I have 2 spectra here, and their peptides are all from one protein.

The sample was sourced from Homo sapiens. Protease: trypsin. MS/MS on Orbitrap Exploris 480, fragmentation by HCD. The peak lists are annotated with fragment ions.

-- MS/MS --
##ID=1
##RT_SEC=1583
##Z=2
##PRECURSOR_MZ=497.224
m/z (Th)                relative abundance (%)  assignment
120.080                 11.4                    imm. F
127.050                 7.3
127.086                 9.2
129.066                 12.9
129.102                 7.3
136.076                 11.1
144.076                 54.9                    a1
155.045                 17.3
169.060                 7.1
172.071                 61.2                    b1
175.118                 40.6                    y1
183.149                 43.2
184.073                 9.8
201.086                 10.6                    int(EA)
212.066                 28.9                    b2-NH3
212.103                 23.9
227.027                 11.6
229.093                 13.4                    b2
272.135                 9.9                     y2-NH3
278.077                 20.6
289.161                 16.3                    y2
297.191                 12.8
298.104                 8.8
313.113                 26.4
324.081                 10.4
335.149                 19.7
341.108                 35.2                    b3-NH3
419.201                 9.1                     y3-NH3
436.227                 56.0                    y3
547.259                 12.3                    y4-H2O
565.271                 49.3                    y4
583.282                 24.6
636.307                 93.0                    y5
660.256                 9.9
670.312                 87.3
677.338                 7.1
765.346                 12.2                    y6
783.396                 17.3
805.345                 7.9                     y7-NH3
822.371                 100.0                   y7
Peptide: [Carbamyl]-QGEAEFNR, 85%; another sequence or form, 15%

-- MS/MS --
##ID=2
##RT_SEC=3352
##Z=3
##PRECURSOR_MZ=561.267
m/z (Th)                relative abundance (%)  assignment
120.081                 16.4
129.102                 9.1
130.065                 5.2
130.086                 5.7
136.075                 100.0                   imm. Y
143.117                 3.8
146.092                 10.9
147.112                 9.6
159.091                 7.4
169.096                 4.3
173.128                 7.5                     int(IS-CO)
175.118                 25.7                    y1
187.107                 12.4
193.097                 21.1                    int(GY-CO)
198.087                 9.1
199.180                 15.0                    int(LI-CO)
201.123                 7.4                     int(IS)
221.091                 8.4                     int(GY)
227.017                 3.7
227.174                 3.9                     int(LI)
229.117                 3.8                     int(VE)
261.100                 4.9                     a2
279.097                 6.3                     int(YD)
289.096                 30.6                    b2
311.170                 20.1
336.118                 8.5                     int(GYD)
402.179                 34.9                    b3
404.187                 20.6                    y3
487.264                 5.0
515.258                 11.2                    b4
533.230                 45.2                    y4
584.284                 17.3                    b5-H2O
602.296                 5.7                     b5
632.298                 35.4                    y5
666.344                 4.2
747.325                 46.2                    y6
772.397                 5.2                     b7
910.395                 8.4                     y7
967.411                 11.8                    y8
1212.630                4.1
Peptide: [Carbamidomethyl]-AC[Carbamidomethyl]LISLGYDVENDR, 90%

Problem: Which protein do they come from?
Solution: Alpha-actinin-4 (ACTN4, O43707).

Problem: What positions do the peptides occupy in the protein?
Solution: ACLISLGYDVENDR (792-805), QGEAEFNR (806-813).

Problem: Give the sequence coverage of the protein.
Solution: 2% of the protein: 22 of 911 residues.